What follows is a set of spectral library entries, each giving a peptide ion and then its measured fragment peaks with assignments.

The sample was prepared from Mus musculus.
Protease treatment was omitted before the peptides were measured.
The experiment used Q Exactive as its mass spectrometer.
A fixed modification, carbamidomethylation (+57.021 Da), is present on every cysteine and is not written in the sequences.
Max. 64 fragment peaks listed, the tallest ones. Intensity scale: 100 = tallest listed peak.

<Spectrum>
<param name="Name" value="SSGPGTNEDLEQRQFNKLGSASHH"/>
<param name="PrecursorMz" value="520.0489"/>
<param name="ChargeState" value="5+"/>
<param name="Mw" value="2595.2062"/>
<mass_to_charge>102.056 110.072 127.087 129.067 129.103 147.077 149.045 155.082 156.077 157.061 167.056 175.072 201.124 214.083 226.120 235.107 238.119 295.141 299.063 350.147 368.157 386.167 415.037 416.038 440.190 441.204 451.198 469.206 538.236 583.256 595.260 599.119 690.947 708.345 719.052 836.436 1044.551 1272.673 1354.709 1383.687 1465.722 1483.734 1509.762 1596.822 1603.792 1620.792 1638.821 1683.866 1711.853 1734.894 1751.894 1789.606 1840.882 1848.891 1866.932 1977.944 1995.972 2092.988 2110.004 2233.050 2250.077 2268.062 2347.115 2365.129</mass_to_charge>
<intensity>29 68 13 13 20 27 7 13 78 10 17 20 9 12 7 8 7 7 43 7 9 7 7 26 8 10 12 11 7 9 57 60 8 33 10 7 12 7 7 8 8 14 45 15 7 19 100 7 15 11 96 9 9 12 85 29 43 15 20 11 14 10 23 17</intensity>
<annotation>"imm E" "imm H" "internal GP-CO" "" "" "a2+" "" "internal GP" "y1+" "b2-H2O+" "" "b2+" "" "b3-H2O+" "" "" "" "" "" "" "b5-H2O+" "b5+" "" "" "" "" "y4+" "b6-H2O+" "y5+" "b7-H2O+" "y6+" "" "" "y7+" "" "y8+" "" "" "" "" "" "" "y13+" "" "" "y14-H2O+" "y14+" "" "" "y15-NH3+" "y15+" "" "" "y16-H2O+" "y16+" "y17-H2O+" "y17+" "y18-NH3+" "y18+" "" "y20-H2O+" "y20+" "y21-H2O+" "y21+"</annotation>
</Spectrum>
Est. probability: 99%